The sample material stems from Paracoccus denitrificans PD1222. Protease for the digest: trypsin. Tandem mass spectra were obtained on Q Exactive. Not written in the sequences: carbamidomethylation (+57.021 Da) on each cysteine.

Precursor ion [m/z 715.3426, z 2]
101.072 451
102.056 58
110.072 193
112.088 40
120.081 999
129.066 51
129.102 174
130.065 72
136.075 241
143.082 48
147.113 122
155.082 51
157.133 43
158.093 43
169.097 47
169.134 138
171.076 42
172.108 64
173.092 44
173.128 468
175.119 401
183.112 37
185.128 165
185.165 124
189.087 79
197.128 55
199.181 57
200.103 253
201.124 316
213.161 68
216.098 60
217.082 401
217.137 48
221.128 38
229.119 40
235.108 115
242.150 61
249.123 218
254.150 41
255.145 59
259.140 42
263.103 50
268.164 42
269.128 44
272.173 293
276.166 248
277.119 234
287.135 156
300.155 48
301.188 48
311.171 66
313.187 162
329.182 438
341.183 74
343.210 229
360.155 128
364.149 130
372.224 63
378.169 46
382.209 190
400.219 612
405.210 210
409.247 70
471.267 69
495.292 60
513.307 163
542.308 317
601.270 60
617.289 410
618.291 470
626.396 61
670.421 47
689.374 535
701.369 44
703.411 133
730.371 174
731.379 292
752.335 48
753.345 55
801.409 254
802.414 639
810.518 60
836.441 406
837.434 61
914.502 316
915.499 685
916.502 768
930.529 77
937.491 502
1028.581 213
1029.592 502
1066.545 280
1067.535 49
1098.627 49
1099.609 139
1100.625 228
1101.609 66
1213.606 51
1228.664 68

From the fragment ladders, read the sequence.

Since the precursor at m/z 715.3426 has charge 2+, its neutral mass is 1428.671 Da.

Reading the y ions from the C-terminus, with water plus a proton (19.018) as the start:
y1 175.119: +156.101 = R
y2 272.173: +97.054 = P
y3 343.210: +71.037 = A
y4 471.267: +128.057 = Q
y5 542.308: +71.041 = A
y6 689.374: +147.066 = F
y7 836.441: +147.067 = F
y8 937.491: +101.050 = T
y9 1066.545: +129.054 = E
y10 1213.606: +147.061 = F
Taking the last y ion from MH+ leaves 216.07 = perhaps D + T, or E + S (order unknown)

Reading from the N-terminal end, the b series starts at a proton (1.007):
b2 217.082: +216.075 = perhaps D + T, or E + S (order unknown)
b3 364.149: +147.067 = F

Sequence with mass gaps: [216.075]FETFFAQAPR.

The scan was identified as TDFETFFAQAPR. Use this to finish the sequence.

- TD: calculated 216.075, observed 216.075
Total: 1428.667 Da calculated, 1428.671 Da from the precursor.

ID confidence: secure, 99%
Annotated peaks: 101.072 Imm-Q, 102.056 Imm-E, 112.088 Imm-R-NH3, 120.081 Imm-F, 158.093 y1-NH3, 175.119 y1, 189.087 a2, 217.082 b2, 255.145 y2-NH3, 272.173 y2, 343.210 y3, 360.155 int. FET-H2O, 364.149 b3, 378.169 int. FET, 471.267 y4, 542.308 y5, 689.374 y6, 836.441 y7, 937.491 y8, 1066.545 y9, 1213.606 y10
Looks chimeric with: TGGAIVNIASISGLR [z=2] - 216.098 b3, 287.135 b4, 400.219 b5, 703.411 y7